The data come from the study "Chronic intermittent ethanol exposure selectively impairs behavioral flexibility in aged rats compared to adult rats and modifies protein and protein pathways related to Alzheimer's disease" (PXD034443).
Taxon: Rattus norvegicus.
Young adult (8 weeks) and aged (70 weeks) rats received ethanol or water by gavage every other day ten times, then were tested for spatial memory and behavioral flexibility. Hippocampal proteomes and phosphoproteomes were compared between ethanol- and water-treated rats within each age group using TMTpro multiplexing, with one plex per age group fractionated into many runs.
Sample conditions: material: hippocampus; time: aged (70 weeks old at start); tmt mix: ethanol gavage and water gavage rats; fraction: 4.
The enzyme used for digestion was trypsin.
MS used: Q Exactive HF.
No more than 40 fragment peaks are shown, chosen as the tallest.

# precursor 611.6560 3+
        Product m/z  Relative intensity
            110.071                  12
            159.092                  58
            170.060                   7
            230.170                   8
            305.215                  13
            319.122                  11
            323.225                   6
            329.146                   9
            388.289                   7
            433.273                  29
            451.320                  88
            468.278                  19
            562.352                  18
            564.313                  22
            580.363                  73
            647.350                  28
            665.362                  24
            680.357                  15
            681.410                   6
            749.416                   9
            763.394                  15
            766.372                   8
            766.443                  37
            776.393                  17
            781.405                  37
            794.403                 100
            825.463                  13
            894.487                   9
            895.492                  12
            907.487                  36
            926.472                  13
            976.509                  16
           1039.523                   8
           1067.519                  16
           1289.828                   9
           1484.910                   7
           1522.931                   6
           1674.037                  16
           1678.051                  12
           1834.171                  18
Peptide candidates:
* [TMTpro]-QMTELC[Carbamidomethyl]WEK[TMTpro] - near certain, 99%
Calculated mass: 1831.9458 Da | Intensity explained: 68% | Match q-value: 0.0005
Ions assigned: 159.092: imm(W); 305.215: cleaved tag; 433.273: b1; 451.320: y1; 562.352: y2-H2O; 564.313: b2; 580.363: y2; 647.350: b3-H2O; 665.362: b3; 749.416: y3-NH3; 766.443: y3; 776.393: b4-H2O; 794.403: b4; 907.487: b5; 926.472: y4; 1039.523: a6; 1067.519: b6